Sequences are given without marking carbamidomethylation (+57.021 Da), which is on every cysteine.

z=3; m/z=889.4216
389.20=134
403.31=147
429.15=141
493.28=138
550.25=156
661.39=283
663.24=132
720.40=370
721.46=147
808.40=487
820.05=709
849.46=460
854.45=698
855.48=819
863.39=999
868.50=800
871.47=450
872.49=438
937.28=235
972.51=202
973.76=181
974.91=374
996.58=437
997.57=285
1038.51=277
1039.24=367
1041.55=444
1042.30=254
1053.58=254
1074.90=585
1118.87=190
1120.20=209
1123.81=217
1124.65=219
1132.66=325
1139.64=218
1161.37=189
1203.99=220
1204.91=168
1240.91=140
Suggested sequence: unknown

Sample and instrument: This one is from Saccharomyces cerevisiae. Conditions of this sample: material: Snf2-GFP affinity purification; extract: GFP nanobody pull-down, in-gel trypsin digest. The sample was digested using trypsin. For these measurements the instrument was Orbitrap Fusion. Fragments were measured at unit resolution, so match them within 0.5 m/z.